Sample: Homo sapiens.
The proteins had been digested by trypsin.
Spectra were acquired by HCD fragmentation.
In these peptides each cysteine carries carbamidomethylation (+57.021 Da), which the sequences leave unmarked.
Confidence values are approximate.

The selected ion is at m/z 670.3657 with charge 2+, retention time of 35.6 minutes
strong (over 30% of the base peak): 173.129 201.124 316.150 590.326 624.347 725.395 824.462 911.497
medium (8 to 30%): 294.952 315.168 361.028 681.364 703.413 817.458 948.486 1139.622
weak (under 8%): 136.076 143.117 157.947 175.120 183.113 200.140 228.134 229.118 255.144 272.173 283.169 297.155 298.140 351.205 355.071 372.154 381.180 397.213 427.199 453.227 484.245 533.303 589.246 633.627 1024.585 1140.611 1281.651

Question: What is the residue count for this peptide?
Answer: A total of 13 residues.

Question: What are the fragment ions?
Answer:
175.120,y1
272.173,y2
624.347,y6
725.395,y7
824.462,y8
911.497,y9
1024.585,y10
1139.622,y11
201.124,b2
316.150,b3
255.144,y2-NH3
183.113,b2-H2O
298.140,b3-H2O
173.129,a2
229.118,int N(+0.98)L

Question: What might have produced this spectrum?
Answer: TVN(+0.98)LSVTPSPAPR 99%

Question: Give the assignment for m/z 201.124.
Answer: The signal at m/z 201.124 is annotated b2: the first 2 residues (TV), charge 1+.

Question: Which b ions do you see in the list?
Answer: b2 and b3.

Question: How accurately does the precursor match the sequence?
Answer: Error +1.9 ppm vs. calculated m/z 670.3644.